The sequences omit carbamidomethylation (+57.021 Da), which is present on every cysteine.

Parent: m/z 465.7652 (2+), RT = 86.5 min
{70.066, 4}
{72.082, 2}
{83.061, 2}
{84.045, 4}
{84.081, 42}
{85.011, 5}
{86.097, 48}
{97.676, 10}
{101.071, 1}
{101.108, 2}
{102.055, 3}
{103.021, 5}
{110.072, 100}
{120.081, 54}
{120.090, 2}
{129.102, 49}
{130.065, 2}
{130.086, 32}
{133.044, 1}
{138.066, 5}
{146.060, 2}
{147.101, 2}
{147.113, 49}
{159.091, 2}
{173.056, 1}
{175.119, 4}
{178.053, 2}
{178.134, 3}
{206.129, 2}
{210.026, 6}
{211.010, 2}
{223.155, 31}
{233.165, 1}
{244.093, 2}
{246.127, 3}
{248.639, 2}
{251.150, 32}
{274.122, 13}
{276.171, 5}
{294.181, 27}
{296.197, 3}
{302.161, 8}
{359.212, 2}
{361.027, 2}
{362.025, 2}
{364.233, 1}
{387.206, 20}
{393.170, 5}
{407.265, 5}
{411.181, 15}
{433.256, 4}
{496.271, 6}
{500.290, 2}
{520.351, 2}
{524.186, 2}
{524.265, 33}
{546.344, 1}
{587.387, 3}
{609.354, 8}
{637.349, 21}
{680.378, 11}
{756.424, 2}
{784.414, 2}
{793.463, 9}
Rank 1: HLCLLFK
Posterior probability: 99%
Could also be: none found
Mods: only the fixed ones
Chemical formula: C44H71N11O9S
Calculated mass: 929.5157 Da
Precursor error: +0.2 ppm
Explained intensity: 86%
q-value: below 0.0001
Protein: Phosphatidylethanolamine-binding protein (LtaPh_3218800, A0A640KQW7)
Residues: 389-395
Peak labels:
* 84.08 = imm K-NH3
* 86.10 = imm L/I
* 101.11 = imm K
* 110.07 = imm H
* 120.08 = imm F
* 129.10 = y1-H2O
* 130.09 = y1-NH3
* 133.04 = imm C(cam)
* 147.11 = y1
* 223.16 = a2
* 246.13 = internal-LC-CO
* 251.15 = b2
* 274.12 = internal-LC
* 276.17 = y2-H2O
* 294.18 = y2
* 387.21 = internal-LCL
* 393.17 = b3-H2O
* 407.27 = y3
* 411.18 = b3
* 496.27 = a4
* 500.29 = internal-LCLL
* 520.35 = y4
* 524.27 = b4
* 609.35 = a5
* 637.35 = b5
* 680.38 = y5
* 756.42 = a6
* 784.41 = b6
* 793.46 = y6

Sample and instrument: Organisms in this study: Leishmania tarentolae and Trypanosoma cruzi cruzi. Proteins were cut into peptides with trypsin. The peptide ions were fragmented by HCD; the mass spectrometer was Q Exactive.